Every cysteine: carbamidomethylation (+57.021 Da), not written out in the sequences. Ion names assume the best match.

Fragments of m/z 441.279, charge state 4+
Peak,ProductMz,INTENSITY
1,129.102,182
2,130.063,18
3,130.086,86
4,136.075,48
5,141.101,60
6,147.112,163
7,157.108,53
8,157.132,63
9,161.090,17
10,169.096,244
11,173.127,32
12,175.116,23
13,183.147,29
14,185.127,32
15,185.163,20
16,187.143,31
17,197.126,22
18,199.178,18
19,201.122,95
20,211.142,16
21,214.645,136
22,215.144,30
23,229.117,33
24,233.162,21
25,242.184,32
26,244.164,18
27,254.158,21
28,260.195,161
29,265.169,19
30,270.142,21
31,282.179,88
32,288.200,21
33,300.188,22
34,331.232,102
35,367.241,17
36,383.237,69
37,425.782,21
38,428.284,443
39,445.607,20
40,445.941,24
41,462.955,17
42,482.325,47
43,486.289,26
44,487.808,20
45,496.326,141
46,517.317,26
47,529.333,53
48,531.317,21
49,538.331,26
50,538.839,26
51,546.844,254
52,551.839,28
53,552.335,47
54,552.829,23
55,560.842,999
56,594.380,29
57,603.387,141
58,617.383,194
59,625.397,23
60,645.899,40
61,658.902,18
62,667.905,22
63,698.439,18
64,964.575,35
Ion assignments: 147.112 y1 +K, 260.195 y2 +L, 331.232 y3 +A, 428.284 y4 +P, 214.645 y4(2+), 529.333 y5 +T, 265.169 y5(2+), 254.158 b2 +RP, 367.241 b3 +I, 383.237 b6(2+) +ELR, 560.842 b9(2+) +LLE, 617.383 b10(2+) +I, 667.905 b11(2+) +T, 445.607 b11(3+), 129.102 y1-H2O, 130.086 y1-NH3, 242.184 y2-H2O, 487.808 b8-NH3(2+), 551.839 b9-H2O(2+), 658.902 b11-H2O(2+), 141.101 int. PA-CO, 157.132 int. AL-CO, 169.096 int. PA, 183.147 int. PI-CO, 185.127 int. AL, 211.142 int. PI, 270.142 int. TPA, 282.179 int. PAL, 445.941 b11(3+) M+1
Rank 1: RPIELRLLEITPALK (secure)
PTMs: none | Chemical formula: C81H144N22O21 | Bond coverage: 9 of 14 | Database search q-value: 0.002 | Residues whose order the peaks leave open: R1-P2, E4-R6, L7-E9

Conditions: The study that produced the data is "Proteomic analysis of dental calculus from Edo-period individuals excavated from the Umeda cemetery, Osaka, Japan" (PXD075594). The sample: organism: Homo sapiens; material: dental calculus (archaeological). Proteins were digested with trypsin. The peptide ions were fragmented by HCD; the mass spectrometer was Q Exactive Plus.